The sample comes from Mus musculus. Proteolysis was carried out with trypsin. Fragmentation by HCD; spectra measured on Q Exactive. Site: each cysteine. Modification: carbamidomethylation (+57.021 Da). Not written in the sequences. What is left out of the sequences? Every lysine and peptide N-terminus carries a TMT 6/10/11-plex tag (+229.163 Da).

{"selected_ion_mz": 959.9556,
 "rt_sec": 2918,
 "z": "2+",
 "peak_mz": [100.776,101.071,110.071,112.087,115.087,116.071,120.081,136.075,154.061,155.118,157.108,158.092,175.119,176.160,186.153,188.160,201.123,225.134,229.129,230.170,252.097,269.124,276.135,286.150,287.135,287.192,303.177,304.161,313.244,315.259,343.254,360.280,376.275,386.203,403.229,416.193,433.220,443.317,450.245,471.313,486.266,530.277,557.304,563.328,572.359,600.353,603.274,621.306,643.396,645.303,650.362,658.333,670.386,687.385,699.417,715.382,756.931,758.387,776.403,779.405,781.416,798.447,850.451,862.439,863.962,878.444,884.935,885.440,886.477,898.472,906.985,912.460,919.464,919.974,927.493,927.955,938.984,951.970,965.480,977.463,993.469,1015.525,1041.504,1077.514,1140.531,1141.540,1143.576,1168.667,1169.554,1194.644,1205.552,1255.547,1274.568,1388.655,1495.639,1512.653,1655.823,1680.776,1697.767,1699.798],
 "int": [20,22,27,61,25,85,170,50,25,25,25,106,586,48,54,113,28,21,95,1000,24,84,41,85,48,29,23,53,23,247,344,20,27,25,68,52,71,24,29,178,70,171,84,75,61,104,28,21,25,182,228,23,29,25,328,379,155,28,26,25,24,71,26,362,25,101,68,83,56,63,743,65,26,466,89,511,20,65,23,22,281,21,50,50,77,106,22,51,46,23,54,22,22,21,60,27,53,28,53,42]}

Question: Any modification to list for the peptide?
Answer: Yes, specifically oxidation on M7.

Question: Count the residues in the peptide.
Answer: Its length is 13 residues.

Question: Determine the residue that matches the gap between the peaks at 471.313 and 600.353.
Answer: The peaks are 129.040 apart, matching glutamate (E) with residue mass 129.043.

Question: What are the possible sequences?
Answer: LQEDYDM(+15.99)ESLFQR
Conf.: secure, 99%

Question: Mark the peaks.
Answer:
* 175.12 = y1
* 303.18 = y2
* 450.25 = y3
* 563.33 = y4
* 650.36 = y5
* 779.41 = y6
* 343.25 = b1
* 471.31 = b2
* 600.35 = b3
* 715.38 = b4
* 878.44 = b5
* 993.47 = b6
* 157.11 = y1-H2O
* 158.09 = y1-NH3
* 286.15 = y2-NH3
* 433.22 = y3-NH3
* 862.44 = y7-CH4SO
* 977.46 = y8-CH4SO
* 1140.53 = y9-CH4SO
* 1512.65 = y12-CH4SO
* 1205.55 = b8-CH4SO
* 315.26 = a1
* 443.32 = a2
* 572.36 = a3
* 687.39 = a4
* 850.45 = a5
* 965.48 = a6
* 927.96 = prec-CH4SO^2
* 101.07 = imm Q
* 112.09 = imm R-NH3
* 120.08 = imm F
* 136.08 = imm Y
* 230.17 = cleaved tag
* 1141.54 = y9-CH4SO M+1